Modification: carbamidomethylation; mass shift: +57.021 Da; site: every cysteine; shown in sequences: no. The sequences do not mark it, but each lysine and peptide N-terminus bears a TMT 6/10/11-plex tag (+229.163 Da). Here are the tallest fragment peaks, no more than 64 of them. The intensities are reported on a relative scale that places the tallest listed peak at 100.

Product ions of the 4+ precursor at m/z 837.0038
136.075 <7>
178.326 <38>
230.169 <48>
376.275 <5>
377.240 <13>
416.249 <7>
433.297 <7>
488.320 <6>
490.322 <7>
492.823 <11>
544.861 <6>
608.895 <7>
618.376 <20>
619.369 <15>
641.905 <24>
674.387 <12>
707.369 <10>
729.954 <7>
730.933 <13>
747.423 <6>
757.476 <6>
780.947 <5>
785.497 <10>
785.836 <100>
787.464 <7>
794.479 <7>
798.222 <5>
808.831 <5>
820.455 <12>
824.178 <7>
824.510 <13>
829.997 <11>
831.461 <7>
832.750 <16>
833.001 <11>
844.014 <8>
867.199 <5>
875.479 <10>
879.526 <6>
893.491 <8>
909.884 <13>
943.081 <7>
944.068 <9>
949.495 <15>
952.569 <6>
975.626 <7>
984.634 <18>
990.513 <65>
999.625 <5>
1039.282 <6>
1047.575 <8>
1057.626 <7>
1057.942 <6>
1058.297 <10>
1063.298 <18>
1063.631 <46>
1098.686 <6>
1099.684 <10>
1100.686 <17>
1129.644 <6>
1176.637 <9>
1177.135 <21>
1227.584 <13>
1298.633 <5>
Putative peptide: FLEQQN[+0.9840]KILLAELEQLKGQGK
Confidence: secure, 98%
Competing matches: none found
Mods: deamidation on N6
Chemical formula: C141[13C]16H262N32[15N]4O42
Calculated monoisotopic mass: 3343.9891 Da
Error: -0.9 ppm
Matched intensity: 56%
Bonds covered: 18 of 20
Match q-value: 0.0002
Protein match: Vimentin (VIM, P08670)
Organism: Homo sapiens
Measured neutral mass: 3343.986 Da
Identified fragments:
376.275	y1+
433.297	y2+
618.376	y4+
975.626	y5+
488.320	y5++
544.861	y6++
608.895	y7++
729.954	y9++
794.479	y10++
829.997	y11++
943.081	y13++
999.625	y14++
785.836	y15+++
824.178	y16+++
952.569	y19+++
377.240	b1+
490.322	b2+
619.369	b3+
747.423	b4+
875.479	b5+
990.513	b6+
674.387	b7++
730.933	b8++
787.464	b9++
844.014	b10++
879.526	b11++
944.068	b12++
909.884	b17+++
832.750	p-NH3++++
230.169	whole tag
824.510	y16+++ 13C
833.001	p-NH3++++ 13C

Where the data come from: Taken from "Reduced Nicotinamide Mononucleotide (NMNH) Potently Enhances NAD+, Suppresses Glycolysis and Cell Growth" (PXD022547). The sample comes from Homo sapiens. Sample conditions: material: cultured cells. Proteins were cut into peptides with trypsin. The mass spectrometer used was Orbitrap Fusion Lumos, with HCD as the fragmentation method.